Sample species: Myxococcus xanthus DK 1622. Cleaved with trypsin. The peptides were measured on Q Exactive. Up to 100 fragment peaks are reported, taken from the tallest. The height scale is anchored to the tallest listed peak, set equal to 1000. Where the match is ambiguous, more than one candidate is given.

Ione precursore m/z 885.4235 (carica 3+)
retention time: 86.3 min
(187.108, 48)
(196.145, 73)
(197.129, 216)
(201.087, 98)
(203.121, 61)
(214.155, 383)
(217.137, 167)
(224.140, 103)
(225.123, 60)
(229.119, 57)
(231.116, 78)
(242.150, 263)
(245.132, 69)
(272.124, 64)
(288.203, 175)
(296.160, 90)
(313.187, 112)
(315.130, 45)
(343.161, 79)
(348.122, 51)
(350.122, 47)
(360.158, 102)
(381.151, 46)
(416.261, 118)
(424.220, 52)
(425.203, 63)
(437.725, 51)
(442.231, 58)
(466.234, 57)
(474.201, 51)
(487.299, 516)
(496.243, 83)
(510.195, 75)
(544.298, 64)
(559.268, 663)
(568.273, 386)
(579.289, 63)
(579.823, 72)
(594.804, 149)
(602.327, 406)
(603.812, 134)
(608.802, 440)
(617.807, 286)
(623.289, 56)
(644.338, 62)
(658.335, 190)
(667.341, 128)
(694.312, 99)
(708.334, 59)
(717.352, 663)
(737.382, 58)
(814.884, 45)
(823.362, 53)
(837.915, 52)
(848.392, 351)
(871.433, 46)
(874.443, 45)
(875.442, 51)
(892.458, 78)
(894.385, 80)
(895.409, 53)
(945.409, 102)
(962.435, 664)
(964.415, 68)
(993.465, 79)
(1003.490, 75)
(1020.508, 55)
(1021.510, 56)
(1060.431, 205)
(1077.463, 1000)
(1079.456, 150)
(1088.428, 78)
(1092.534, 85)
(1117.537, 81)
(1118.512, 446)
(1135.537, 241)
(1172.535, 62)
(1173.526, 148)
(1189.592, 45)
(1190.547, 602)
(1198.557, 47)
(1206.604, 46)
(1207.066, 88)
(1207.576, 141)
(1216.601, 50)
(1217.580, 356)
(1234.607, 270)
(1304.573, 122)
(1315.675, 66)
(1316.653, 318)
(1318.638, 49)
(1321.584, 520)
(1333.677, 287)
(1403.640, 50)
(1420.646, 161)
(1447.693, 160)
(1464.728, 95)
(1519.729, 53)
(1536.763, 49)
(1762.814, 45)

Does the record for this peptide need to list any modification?
Nope.

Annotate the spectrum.
y2 288.203
y3 416.261
y4 487.299
y5 602.327
y6 717.352
y7 848.392
y8 962.435
y9 1077.463
y10 1190.547
y11 1321.584
y12 1420.646
y13 1519.729
y16 1762.814
y22(2+) 1207.066
b2 242.150
b3 313.187
b4 442.231
b8 892.458
b10 1020.508
b11 1135.537
b11(2+) 568.273
b12 1234.607
b12(2+) 617.807
b13 1333.677
b13(2+) 667.341
b14 1464.728
y8-NH3 945.409
y9-NH3 1060.431
y10-H2O 1172.535
y10-NH3 1173.526
y11-NH3 1304.573
y12-NH3 1403.640
y22-NH3(2+) 1198.557
b2-H2O 224.140
b2-NH3 225.123
b3-NH3 296.160
b4-H2O 424.220
b4-NH3 425.203
b5-NH3 496.243
b7-H2O 737.382
b8-H2O 874.443
b8-H2O(2+) 437.725
b9-H2O(2+) 466.234
b10-NH3 1003.490
b11-H2O 1117.537
b11-NH3 1118.512
b11-H2O(2+) 559.268
b12-H2O 1216.601
b12-NH3 1217.580
b12-H2O(2+) 608.802
b13-H2O 1315.675
b13-NH3 1316.653
b13-H2O(2+) 658.335
b14-NH3 1447.693
b16-H2O(2+) 837.915
a2 214.155
a12 1206.604
internal AE 201.087
internal VM-CO 203.121
internal ML-CO 217.137
internal LD 229.119
internal VM 231.116
internal ML 245.132
internal AEA 272.124
internal DAQ 315.130
internal LDN 343.161
internal MLD 360.158
internal HGAD 381.151
internal MLDN 474.201
b10 13C 1021.510
y22(2+) 13C 1207.576

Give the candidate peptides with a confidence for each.
QLAEAIEHGADVVMLDNMDDAQIR - 99%

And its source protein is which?
Probable nicotinate-nucleotide pyrophosphorylase [carboxylating] (nadC, Q1D3Z3), residues 203 to 226.

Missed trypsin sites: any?
The peptide contains none.

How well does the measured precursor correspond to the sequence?
Computed m/z 885.4231, giving +0.4 ppm error.